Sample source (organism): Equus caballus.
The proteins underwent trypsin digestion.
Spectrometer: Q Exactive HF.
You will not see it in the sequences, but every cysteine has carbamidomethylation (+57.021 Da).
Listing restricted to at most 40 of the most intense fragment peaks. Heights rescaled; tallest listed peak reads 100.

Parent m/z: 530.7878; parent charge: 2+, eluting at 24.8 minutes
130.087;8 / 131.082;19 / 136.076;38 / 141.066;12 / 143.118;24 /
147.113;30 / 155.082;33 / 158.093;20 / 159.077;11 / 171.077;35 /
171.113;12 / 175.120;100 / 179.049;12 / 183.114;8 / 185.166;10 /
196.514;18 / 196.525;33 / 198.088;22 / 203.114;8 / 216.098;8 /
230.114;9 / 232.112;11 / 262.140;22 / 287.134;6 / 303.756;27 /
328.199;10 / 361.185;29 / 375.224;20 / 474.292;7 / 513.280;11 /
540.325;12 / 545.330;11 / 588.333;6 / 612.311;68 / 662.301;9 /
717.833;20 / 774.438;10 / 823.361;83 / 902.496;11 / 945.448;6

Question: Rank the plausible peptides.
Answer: ASGATQAVLDK
Probability correct: 99%
Lower-ranked matches: none found

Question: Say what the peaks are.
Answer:
y_1+ 147.113
y_2+ 262.140
b_3-H2O+ 198.088
y_3+ 375.224
a_2+ 131.082
b_2-H2O+ 141.066
y_5+ 545.330
b_2+ 159.077
y_9+ 902.496
y_7+ 774.438
GAT internal 230.114
y_1-NH3+ 130.087
b_3+ 216.098
y_4+ 474.292
b_4+ 287.134